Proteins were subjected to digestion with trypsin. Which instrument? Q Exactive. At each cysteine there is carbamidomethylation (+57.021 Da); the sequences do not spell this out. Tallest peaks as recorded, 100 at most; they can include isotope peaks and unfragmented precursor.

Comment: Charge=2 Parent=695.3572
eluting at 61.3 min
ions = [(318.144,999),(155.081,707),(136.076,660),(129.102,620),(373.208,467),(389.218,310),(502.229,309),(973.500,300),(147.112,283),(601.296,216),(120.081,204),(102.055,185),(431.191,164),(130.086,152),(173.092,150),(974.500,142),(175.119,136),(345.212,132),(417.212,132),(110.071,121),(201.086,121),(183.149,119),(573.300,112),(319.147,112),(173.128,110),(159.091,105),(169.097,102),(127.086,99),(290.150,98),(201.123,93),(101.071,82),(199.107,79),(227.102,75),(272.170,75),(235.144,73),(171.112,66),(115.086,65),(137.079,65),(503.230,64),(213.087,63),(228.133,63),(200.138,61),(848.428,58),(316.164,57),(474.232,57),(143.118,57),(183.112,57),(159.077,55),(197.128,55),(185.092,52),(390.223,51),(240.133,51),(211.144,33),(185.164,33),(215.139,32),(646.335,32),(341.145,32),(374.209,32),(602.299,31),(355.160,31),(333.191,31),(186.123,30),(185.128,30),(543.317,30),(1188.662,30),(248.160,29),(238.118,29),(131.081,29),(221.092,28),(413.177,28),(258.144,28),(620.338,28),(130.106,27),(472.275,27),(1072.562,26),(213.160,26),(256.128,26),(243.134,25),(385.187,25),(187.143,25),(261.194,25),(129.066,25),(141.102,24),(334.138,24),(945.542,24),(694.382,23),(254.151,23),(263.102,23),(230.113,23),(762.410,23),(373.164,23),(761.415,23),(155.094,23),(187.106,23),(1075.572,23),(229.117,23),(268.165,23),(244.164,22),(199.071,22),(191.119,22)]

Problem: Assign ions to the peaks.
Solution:
147.112 y1 +K
373.208 y3 +PE
472.275 y4 +V
543.317 y5 +A
973.500 y9
1072.562 y10 +V
155.081 b2 +PG
318.144 b3 +Y
417.212 b4 +V
129.102 y1-H2O
130.086 y1-NH3
258.144 y2-H2O
127.086 a2
290.150 a3
389.218 a4
141.102 internal-PA-CO
143.118 internal-AV-CO
169.097 internal-PA
171.112 internal-AV
197.128 internal-VP
199.107 internal-PE-CO
221.092 internal-GY
227.102 internal-PE
263.102 internal-FD
268.165 internal-VPA
316.164 internal-PAF
334.138 internal-AFD
431.191 internal-PAFD
502.229 internal-PAFDA
601.296 internal-PAFDAV
102.055 immonium E
120.081 immonium F
136.076 immonium Y
130.106 y1-H2O iso1
137.079 immonium Y iso1
319.147 b3 iso1
374.209 y3 iso1
390.223 a4 iso1
503.230 internal-PAFDA iso1
602.299 internal-PAFDAV iso1
974.500 y9 iso1

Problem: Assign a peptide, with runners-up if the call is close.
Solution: PGYVPAFDAVPEK
Estimated confidence: 99%

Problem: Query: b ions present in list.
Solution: b2, b3 and b4.

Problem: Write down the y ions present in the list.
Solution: y1, y3, y4, y5, y9 and y10.

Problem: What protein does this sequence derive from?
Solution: Chloroplast light harvesting protein (PANT1444_LOCUS19398, A0A7S0I1R4), residues 154 to 166.

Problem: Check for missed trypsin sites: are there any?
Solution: None were missed.